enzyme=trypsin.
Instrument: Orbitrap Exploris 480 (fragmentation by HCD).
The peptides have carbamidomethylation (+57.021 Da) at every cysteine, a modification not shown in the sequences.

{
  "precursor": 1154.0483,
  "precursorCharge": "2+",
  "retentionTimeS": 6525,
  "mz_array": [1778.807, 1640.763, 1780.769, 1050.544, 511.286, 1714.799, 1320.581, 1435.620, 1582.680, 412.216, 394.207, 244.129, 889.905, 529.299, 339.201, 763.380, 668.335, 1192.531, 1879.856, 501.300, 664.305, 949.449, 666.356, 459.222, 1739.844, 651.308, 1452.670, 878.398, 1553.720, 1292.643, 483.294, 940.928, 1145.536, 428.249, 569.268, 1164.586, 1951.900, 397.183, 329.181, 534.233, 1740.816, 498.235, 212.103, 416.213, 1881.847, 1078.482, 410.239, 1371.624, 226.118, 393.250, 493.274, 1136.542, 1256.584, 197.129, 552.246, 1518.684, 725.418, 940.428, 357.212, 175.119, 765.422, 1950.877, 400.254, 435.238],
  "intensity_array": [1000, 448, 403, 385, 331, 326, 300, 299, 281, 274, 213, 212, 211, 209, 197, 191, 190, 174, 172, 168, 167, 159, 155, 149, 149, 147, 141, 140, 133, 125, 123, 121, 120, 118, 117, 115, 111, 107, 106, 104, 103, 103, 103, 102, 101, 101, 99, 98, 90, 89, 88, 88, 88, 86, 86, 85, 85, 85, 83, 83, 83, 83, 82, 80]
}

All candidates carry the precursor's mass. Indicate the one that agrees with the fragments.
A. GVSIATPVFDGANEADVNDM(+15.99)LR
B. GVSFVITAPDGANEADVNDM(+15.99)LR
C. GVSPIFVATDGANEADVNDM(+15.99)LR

Choice A, GVSIATPVFDGANEADVNDM(+15.99)LR. b and y ions matched in the spectrum: 21 for A, 11 for B and 11 for C.

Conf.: almost certain
Fragment matches:
m/z 1778.81: y16
m/z 511.29: b6-H2O
m/z 1714.80: y16-CH4SO
m/z 1320.58: y12
m/z 1435.62: y13
m/z 1582.68: y14
m/z 244.13: b3
m/z 889.91: y16²⁺
m/z 529.30: b6
m/z 339.20: b4-H2O
m/z 763.38: y6
m/z 1192.53: y10
m/z 1879.86: y17
m/z 501.30: a6
m/z 664.31: y5
m/z 949.45: y8
m/z 459.22: PVFD internal
m/z 1739.84: b18-H2O
m/z 878.40: y7
m/z 940.93: y17²⁺ isotope
m/z 1145.54: p-NH3²⁺
m/z 428.25: b5
m/z 1740.82: b18-NH3
m/z 1078.48: y9
m/z 410.24: b5-H2O
m/z 226.12: b3-H2O
m/z 1256.58: y12-CH4SO
m/z 197.13: PV internal
m/z 1518.68: y14-CH4SO
m/z 725.42: b8
m/z 940.43: y17²⁺
m/z 357.21: b4
m/z 175.12: y1
m/z 1950.88: y18
m/z 400.25: a5
m/z 435.24: y3
Likely interfering peptide: NPGGATAVSTCGANPGMVSWFVK, charge 2, m/z 1154.55; its peaks: b2 212.10, y3 393.25, b5 397.18, b7 569.27, y5 666.36, b8 668.34, y9 1050.54, y10 1164.59, y12 1292.64, y13 1452.67, y14 1553.72, y15 1640.76